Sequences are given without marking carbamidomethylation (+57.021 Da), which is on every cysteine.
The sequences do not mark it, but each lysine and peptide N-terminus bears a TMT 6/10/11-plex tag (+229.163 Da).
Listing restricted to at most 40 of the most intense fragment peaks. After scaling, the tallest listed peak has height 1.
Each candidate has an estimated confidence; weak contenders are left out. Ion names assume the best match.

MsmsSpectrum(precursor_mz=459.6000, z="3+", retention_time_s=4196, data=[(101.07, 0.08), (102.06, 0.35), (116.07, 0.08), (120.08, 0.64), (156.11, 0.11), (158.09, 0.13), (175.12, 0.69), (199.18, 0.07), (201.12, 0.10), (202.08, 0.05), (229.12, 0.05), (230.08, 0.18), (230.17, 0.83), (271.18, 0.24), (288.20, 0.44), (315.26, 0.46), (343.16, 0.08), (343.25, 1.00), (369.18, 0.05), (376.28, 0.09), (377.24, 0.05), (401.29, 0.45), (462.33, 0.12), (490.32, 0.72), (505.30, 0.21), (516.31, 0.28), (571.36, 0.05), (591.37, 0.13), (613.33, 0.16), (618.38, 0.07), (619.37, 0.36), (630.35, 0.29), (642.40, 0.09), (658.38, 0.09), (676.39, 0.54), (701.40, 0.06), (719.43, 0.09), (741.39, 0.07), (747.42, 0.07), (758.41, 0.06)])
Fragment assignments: {"175.12": "y1", "288.20": "y2", "401.29": "y3", "516.31": "y4", "630.35": "y5", "758.41": "y7", "343.25": "b1", "490.32": "b2", "619.37": "b3", "676.39": "b4", "747.42": "b5", "158.09": "y1-NH3", "271.18": "y2-NH3", "613.33": "y5-NH3", "741.39": "y7-NH3", "658.38": "b4-H2O", "315.26": "a1", "462.33": "a2", "591.37": "a3", "719.43": "a5", "201.12": "int DI-CO", "202.08": "int ND-CO", "229.12": "int DI", "230.08": "int ND", "343.16": "int NDI", "102.06": "immonium E", "120.08": "immonium F", "230.17": "intact tag"}
Putative peptide: IFEGANDILR
Estimated confidence: 99%
Other candidates: none close
Formula: C59[13C]4H102N15[15N]O18
Calculated monoisotopic mass: 1375.7663 Da
Error: +8.6 ppm
Intensity explained: 90%
Bond coverage: 9 of 9
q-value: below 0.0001
Protein match: Very long-chain specific acyl-CoA dehydrogenase, mitochondrial (Acadvl, P50544)
Protein positions: 461-470
Taxon: Mus musculus
Order not fixed by the main ion series: none

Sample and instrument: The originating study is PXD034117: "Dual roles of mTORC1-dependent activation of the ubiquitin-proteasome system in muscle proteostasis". Material from Mus musculus was analysed. Sample details: material: skeletal muscle. Digest: trypsin. Spectra from Q Exactive HF.